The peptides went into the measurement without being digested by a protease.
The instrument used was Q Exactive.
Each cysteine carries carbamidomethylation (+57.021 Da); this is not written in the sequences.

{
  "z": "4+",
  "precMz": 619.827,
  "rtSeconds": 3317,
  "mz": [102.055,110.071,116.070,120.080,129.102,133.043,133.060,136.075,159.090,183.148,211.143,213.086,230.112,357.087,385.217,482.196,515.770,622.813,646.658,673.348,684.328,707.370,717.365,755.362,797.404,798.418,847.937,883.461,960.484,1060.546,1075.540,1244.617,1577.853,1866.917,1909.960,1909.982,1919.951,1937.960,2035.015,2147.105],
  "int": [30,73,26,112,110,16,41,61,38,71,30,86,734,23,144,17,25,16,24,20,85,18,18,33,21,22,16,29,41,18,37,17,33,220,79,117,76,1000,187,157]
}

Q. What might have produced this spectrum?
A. RLDPSDAKFVDVIHTDGAPIVPN (confidence 0.99)

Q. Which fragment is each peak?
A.
133.06	y(1) +N
230.11	y(2) +P
797.40	y(15)(2+)
385.22	b(3) +RLD
684.33	b(6) +PSD
755.36	b(7) +A
883.46	b(8) +K
515.77	b(9)(2+) +F
1244.62	b(11) +VD
622.81	b(11)(2+)
847.94	b(15)(2+)
1866.92	b(17) +DG
1937.96	b(18) +A
646.66	b(18)(3+)
2035.02	b(19) +P
213.09	y(2)-NH3
1919.95	b(18)-H2O
960.48	b(18)-H2O(2+)
1909.96	a(18)
183.15	internal PI-CO
211.14	internal PI
110.07	H immonium
120.08	F immonium